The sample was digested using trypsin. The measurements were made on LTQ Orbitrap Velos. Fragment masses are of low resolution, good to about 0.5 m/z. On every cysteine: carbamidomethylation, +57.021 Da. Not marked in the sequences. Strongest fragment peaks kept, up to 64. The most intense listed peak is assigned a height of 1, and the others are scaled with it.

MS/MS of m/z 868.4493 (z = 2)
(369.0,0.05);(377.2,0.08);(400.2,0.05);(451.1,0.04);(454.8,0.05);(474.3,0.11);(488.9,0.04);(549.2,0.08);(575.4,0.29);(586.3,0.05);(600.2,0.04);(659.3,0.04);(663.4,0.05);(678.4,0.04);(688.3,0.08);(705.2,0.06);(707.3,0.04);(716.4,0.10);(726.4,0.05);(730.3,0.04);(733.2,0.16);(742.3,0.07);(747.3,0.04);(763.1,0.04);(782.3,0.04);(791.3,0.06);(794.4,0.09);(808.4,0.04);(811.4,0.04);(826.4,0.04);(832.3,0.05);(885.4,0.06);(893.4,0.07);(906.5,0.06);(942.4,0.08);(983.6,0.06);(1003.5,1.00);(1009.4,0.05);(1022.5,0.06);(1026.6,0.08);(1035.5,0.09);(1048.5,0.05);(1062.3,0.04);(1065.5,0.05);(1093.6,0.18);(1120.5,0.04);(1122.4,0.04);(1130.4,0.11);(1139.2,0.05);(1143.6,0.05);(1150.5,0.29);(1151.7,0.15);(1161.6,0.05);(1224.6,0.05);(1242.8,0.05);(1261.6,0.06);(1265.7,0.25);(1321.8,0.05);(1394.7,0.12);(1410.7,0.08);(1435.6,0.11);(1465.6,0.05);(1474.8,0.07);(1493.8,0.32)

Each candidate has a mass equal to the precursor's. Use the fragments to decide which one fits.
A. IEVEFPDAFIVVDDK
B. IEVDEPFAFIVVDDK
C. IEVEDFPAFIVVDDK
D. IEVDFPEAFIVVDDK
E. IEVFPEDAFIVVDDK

IEVEDFPAFIVVDDK (C). Matched fragment ions of the b and y series: 12 for A, 13 for B, 16 for C, 12 for D and 14 for E.

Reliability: 99%
Annotation:
377.2,y3
575.4,y5
586.3,b5
688.3,y6
716.4,b6-NH3
733.2,b6
906.5,y8
1003.5,y9
1048.5,b9
1143.6,b10-H2O
1150.5,y10
1161.6,b10
1242.8,b11-H2O
1265.7,y11
1394.7,y12
1474.8,b13
1493.8,y13